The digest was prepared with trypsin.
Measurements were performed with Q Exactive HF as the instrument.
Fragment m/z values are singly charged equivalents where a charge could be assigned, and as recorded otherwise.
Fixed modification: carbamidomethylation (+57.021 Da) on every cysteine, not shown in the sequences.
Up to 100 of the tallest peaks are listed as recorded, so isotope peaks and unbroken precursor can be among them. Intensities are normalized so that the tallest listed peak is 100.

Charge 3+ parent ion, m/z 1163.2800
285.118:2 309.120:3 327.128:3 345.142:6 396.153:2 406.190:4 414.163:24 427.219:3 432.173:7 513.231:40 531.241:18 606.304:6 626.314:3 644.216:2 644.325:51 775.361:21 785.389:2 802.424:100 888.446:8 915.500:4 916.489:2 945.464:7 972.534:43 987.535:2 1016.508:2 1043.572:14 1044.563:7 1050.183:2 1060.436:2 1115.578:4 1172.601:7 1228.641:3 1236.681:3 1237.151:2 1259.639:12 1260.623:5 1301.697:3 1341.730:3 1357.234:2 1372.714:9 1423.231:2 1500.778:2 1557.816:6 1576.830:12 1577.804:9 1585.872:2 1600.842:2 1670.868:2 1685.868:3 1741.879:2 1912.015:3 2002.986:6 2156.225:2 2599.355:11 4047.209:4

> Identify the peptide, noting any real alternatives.
(+42.01)-SSQSVLMLGAGFVTRPTLDILSEAGIPVTVACR
P(correct): 99%

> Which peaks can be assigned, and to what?
327.128 b3-H2O
345.142 b3
406.190 y3
414.163 b4-H2O
427.219 int PTLD
432.173 b4
513.231 b5-H2O
531.241 b5
606.304 y5
626.314 b6-H2O
644.325 b6
775.361 b7
785.389 y7-NH3
802.424 y7
888.446 b8
915.500 y8
945.464 b9
972.534 y9
1016.508 b10
1043.572 y10
1172.601 y11
1236.681 y23++
1259.639 y12
1357.234 y26++
1372.714 y13
1576.830 b15
1600.842 y15
1670.868 y32-H2O++
1912.015 y18
2002.986 b19